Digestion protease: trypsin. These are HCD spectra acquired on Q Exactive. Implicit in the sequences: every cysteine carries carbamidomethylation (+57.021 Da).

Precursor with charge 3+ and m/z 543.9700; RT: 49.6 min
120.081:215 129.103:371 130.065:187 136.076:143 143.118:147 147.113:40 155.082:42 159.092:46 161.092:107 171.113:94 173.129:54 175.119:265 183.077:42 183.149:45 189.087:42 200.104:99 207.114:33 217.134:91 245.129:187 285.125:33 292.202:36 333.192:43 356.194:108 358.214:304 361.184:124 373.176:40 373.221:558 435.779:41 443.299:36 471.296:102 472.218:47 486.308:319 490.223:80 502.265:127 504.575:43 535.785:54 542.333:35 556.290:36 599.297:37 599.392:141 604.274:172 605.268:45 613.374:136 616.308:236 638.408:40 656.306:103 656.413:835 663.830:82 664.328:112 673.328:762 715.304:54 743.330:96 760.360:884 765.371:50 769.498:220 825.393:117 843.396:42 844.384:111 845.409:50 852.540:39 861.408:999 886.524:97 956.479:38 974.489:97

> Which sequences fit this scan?
AVKPFLITSGNEPTR 99%

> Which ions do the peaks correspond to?
175.119 y1+ | 373.221 y3+ | 502.265 y4+ | 616.308 y5+ | 673.328 y6+ | 760.360 y7+ | 861.408 y8+ | 974.489 y9+ | 171.113 b2+ | 656.413 b6+ | 769.498 b7+ | 435.779 b8++ | 356.194 y3-NH3+ | 656.306 y6-NH3+ | 743.330 y7-NH3+ | 843.396 y8-H2O+ | 844.384 y8-NH3+ | 956.479 y9-H2O+ | 638.408 b6-H2O+ | 852.540 b8-H2O+ | 143.118 a2+ | 161.092 int(TS-CO) | 189.087 int(TS) | 217.134 int(PF-CO) | 245.129 int(PF) | 358.214 int(PFL) | 471.296 int(PFLI) | 486.308 int(KPFL) | 120.081 imm F

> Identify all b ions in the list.
b2, b6, b7 and b8.